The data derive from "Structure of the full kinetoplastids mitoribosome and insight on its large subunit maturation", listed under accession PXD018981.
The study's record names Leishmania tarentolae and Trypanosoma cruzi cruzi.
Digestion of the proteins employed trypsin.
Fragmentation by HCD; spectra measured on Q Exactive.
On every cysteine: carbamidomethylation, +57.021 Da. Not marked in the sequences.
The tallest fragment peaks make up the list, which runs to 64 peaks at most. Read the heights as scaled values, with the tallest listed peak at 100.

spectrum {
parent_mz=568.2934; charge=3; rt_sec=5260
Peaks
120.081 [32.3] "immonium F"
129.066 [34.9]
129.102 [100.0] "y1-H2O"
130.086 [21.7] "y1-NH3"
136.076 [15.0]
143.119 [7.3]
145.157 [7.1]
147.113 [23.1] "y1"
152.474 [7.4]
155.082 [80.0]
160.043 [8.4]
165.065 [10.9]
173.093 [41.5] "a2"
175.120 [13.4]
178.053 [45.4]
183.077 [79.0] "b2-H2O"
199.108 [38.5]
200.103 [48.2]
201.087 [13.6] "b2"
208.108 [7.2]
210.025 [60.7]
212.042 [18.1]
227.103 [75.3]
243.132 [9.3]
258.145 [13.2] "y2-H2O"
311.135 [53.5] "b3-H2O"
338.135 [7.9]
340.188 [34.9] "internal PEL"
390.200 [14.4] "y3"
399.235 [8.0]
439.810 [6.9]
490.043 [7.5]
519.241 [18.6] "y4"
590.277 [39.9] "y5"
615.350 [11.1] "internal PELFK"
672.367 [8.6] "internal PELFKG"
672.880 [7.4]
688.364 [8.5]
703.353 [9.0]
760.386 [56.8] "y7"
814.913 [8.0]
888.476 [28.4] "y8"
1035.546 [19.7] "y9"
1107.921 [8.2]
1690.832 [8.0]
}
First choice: EAQPELFKGLAENEK
Estimated confidence: confident, 99%
Formula: C75H119N19O26
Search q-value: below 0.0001
Protein match: Treble clef zinc finger domain-containing protein (LtaPh_1803400, A0A640KEX0)
Position in protein: 142-156
Measured neutral mass: 1701.858 Da
Order not fixed by the main ion series: E1-A2, Q3-L6, G9-L10, N13-E14